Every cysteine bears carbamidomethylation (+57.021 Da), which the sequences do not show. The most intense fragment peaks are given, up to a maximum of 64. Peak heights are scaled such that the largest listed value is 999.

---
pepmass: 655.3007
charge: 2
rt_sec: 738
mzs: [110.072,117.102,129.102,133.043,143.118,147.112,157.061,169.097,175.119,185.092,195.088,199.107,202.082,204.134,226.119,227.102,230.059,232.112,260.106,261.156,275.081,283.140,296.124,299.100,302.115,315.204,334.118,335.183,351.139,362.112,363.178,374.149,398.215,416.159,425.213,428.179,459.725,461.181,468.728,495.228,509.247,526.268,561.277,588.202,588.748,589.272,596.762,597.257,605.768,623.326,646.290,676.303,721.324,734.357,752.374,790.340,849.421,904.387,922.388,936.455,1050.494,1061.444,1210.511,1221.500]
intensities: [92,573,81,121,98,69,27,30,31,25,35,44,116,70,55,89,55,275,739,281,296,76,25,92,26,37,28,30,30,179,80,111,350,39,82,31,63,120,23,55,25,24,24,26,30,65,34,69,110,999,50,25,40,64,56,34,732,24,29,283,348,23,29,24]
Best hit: VCNSPEPQHGGK (0.99)
Theoretical neutral mass: 1308.5881 Da | Mass error: -0.9 ppm | Matched intensity: 80% | Cleavages seen: 11 of 11 | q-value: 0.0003 | Source protein: Thrombospondin-2 (THBS2, A0A8I3NB75) | Taxon: Canis lupus | Order not shown by the fragments: none
Fragment annotation:
147.112 → y1
204.134 → y2
261.156 → y3
398.215 → y4
526.268 → y5
623.326 → y6
752.374 → y7
849.421 → y8
425.213 → y8^2
936.455 → y9
468.728 → y9^2
1050.494 → y10
605.768 → y11^2
260.106 → b2
374.149 → b3
461.181 → b4
129.102 → y1-H2O
509.247 → y5-NH3
734.357 → y7-H2O
459.725 → y9-H2O^2
596.762 → y11-H2O^2
597.257 → y11-NH3^2
232.112 → a2
646.290 → p-H2O^2
185.092 → int SP
195.088 → int HG
199.107 → int PE-CO
202.082 → int NS
226.119 → int PQ
227.102 → int PE
275.081 → int CN
362.112 → int CNS
363.178 → int PQH
428.179 → int NSPE
589.272 → int PEPQH
110.072 → imm H
133.043 → imm C(cam)

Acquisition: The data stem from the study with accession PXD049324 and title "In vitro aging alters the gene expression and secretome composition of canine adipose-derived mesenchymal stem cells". Origin (species): Canis lupus familiaris. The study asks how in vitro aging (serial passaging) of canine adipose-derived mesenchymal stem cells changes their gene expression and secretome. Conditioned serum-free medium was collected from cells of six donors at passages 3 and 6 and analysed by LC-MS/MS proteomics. Experimental condition: strain: adipose-derived mesenchymal stem cells; material: secretome (conditioned culture medium); health: healthy donor; medium: serum-free DMEM low glucose, 48 h; extract: TCA/deoxycholate protein precipitation, trypsin digest. Enzymatic digestion was performed using trypsin. Acquired on Q Exactive Plus.